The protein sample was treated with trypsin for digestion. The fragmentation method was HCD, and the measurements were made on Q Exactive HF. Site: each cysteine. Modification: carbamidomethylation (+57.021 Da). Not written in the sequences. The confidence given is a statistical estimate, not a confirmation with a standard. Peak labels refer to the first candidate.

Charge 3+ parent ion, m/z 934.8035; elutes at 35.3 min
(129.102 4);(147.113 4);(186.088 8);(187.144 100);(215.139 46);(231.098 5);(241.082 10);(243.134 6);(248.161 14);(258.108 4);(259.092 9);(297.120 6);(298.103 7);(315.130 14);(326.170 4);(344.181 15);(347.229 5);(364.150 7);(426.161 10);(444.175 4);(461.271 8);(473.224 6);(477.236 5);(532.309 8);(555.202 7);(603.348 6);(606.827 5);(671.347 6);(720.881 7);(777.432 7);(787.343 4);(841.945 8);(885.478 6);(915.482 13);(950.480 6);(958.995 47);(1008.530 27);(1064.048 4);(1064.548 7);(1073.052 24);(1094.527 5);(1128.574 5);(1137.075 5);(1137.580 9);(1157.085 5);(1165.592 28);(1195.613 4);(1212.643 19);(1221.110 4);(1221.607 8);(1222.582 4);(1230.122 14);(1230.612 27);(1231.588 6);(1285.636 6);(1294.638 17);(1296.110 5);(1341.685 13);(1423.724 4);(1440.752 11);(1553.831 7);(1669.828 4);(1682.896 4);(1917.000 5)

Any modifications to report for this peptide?
Negative.

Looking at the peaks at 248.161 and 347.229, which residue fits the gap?
Measured gap 99.068 versus residue mass 99.068: a match to valine (V).

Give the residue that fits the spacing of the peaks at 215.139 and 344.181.
With a residue mass of 129.043, glutamate (E) matches the gap of 129.042.

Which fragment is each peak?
{"y1+": 147.113, "y2+": 248.161, "y3+": 347.229, "y4+": 461.271, "y5+": 532.309, "y6+": 603.348, "y9+": 885.478, "y12+": 1212.643, "y12++": 606.827, "y13+": 1341.685, "y13++": 671.347, "y14+": 1440.752, "y14++": 720.881, "y15+": 1553.831, "y16+": 1682.896, "y16++": 841.945, "y17++": 915.482, "y18++": 958.995, "y19++": 1008.530, "y20++": 1073.052, "y21++": 1137.075, "y22++": 1165.592, "y23++": 1230.122, "y24++": 1294.638, "b2+": 215.139, "b3+": 344.181, "b4+": 473.224, "b7+": 787.343, "y1-H2O+": 129.102, "y12-NH3+": 1195.613, "y14-NH3+": 1423.724, "y18-NH3++": 950.480, "y20-H2O++": 1064.048, "y21-NH3++": 1128.574, "y22-NH3++": 1157.085, "y23-H2O++": 1221.110, "y23-NH3++": 1221.607, "y24-H2O++": 1285.636, "b3-H2O+": 326.170, "a2+": 187.144, "int GQ": 186.088, "int EE-CO": 231.098, "int EE-H2O": 241.082, "int LE": 243.134, "int QE": 258.108, "int EE": 259.092, "int EGQ-H2O": 297.120, "int EGQ": 315.130, "int SFE": 364.150, "int EEGQ": 444.175, "int SFEI": 477.236, "y20-H2O++ iso1": 1064.548, "y21++ iso1": 1137.580}

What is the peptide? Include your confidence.
TLEEGQEVSFEIVEGNRGPQAANVTK
Probability: 99%
Not ruled out: none

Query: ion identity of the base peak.
That peak, m/z 187.144, is a2+: the first 2 residues (TL), charge 1+, minus CO.

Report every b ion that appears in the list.
b2, b3, b4 and b7.

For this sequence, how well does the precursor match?
Computed m/z 934.8017, giving +2.0 ppm error.